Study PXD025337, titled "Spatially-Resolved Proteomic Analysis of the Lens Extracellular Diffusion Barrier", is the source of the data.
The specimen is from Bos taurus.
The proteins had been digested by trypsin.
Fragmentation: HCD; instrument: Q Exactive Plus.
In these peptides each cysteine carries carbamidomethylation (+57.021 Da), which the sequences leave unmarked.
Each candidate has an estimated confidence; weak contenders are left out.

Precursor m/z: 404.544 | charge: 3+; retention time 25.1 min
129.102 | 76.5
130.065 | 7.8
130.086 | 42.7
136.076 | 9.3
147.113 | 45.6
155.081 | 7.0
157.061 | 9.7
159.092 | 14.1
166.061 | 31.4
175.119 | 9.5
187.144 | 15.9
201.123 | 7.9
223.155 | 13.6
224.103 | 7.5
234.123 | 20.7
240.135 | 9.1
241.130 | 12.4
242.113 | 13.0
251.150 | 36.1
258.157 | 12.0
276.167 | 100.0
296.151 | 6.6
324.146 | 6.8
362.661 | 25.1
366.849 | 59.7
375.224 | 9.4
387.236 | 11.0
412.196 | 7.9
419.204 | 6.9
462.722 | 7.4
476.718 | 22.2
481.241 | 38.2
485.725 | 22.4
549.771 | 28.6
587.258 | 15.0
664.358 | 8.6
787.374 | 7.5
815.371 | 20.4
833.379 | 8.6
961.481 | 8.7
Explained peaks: y1 = 147.113; y3 = 375.224; y7 = 961.481; y7 2+ = 481.241; y8 2+ = 549.771; y8 3+ = 366.849; b2 = 251.150; b6 2+ = 419.204; y1-H2O = 129.102; y1-NH3 = 130.086; a2 = 223.155; internal WERD = 587.258; Imm-W = 159.092
Interpretation: IHWERDVEK
P(correct): 99%
PTMs: none
Share of listed intensity explained: 48%
Cleavages seen: 4 of 8
Precursor neutral mass: 1210.610 Da